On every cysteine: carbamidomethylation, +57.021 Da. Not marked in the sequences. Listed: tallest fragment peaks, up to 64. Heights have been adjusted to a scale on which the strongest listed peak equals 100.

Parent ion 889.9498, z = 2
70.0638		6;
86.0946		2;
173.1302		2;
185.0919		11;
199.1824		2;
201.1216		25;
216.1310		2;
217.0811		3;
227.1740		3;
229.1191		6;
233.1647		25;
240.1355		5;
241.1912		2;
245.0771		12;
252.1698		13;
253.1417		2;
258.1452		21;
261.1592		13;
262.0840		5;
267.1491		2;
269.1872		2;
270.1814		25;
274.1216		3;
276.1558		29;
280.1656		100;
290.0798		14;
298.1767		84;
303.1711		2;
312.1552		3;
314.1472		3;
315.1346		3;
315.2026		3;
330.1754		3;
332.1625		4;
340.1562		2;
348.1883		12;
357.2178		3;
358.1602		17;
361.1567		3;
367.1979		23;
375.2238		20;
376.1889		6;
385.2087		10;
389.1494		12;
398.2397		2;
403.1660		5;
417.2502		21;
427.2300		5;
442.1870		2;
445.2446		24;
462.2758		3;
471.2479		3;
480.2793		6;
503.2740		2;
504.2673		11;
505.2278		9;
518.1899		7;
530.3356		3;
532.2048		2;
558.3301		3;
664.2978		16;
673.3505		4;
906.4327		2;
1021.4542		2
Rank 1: SLPSIFLDEICQ(+0.98)VEK (very strong)
PTMs: deamidation on Q12; Calculated monoisotopic mass: 1777.8808 Da; Explained intensity: 83%; Bonds covered: 9 of 14; Order not shown by the fragments: S1-L2, I5-L7, E9-I10, E14-K15
Marked peaks:
70.0638		6 = immonium P;
86.0946		2 = immonium L/I;
173.1302		2 = a2;
185.0919		11 = int PS;
199.1824		2 = none;
201.1216		25 = b2;
216.1310		2 = none;
217.0811		3 = int DE-CO;
227.1740		3 = none;
229.1191		6 = int LD;
233.1647		25 = int IF-CO;
240.1355		5 = none;
241.1912		2 = none;
245.0771		12 = int DE;
252.1698		13 = none;
253.1417		2 = none;
258.1452		21 = y2-H2O;
261.1592		13 = int IF;
262.0840		5 = int CQ(+0.98)-CO;
267.1491		2 = none;
269.1872		2 = none;
270.1814		25 = a3;
274.1216		3 = int IC;
276.1558		29 = y2;
280.1656		100 = b3-H2O;
290.0798		14 = int CQ(+0.98);
298.1767		84 = b3;
303.1711		2 = none;
312.1552		3 = none;
314.1472		3 = none;
315.1346		3 = none;
315.2026		3 = none;
330.1754		3 = none;
332.1625		4 = none;
340.1562		2 = none;
348.1883		12 = none;
357.2178		3 = y3-H2O;
358.1602		17 = int LDE;
361.1567		3 = none;
367.1979		23 = b4-H2O;
375.2238		20 = y3;
376.1889		6 = int FLD;
385.2087		10 = b4;
389.1494		12 = int CQ(+0.98)V;
398.2397		2 = none;
403.1660		5 = int EIC;
417.2502		21 = none;
427.2300		5 = none;
442.1870		2 = none;
445.2446		24 = int PSIF;
462.2758		3 = none;
471.2479		3 = int LDEI;
480.2793		6 = b5-H2O;
503.2740		2 = none;
504.2673		11 = y4;
505.2278		9 = int FLDE;
518.1899		7 = int DEIC;
530.3356		3 = none;
532.2048		2 = int EICQ(+0.98);
558.3301		3 = int PSIFL;
664.2978		16 = y5;
673.3505		4 = none;
906.4327		2 = y7;
1021.4542		2 = y8

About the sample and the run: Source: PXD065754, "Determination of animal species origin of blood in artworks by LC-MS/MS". Experimental condition: extract: tryptic peptide digest. Protein digestion was performed with trypsin. The data come from timsTOF HT.